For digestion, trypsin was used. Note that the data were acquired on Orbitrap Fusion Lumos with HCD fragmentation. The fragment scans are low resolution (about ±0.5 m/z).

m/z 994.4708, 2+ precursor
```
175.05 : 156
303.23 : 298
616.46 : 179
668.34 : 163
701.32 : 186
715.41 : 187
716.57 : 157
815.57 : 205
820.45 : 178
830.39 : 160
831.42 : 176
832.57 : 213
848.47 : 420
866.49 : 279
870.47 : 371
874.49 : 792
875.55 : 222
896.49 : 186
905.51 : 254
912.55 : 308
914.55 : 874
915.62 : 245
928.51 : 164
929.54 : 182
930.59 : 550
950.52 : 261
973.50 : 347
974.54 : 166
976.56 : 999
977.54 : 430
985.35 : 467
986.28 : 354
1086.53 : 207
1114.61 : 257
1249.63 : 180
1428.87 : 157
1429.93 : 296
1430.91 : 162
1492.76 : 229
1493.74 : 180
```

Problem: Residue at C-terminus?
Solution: It is arginine (R).

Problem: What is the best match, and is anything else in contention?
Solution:
1) TKEHNEYIVPEETDQR - high

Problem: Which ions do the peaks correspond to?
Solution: 175.05 y1 | 303.23 y2 | 616.46 y10-H2O^2 | 815.57 y13^2 | 874.49 y7 | 875.55 y7 iso1 | 973.50 y8 | 974.54 y8 iso1 | 985.35 p-H2O^2 | 1086.53 y9 | 1114.61 b9 | 1249.63 y10 | 1492.76 y12 | 1493.74 y12 iso1

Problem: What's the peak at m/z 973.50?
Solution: The peak at m/z 973.50 is y8: the last 8 residues (VPEETDQR), charge 1+.

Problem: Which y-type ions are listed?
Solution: y1, y2, y7, y8, y9, y10, y12 and y13.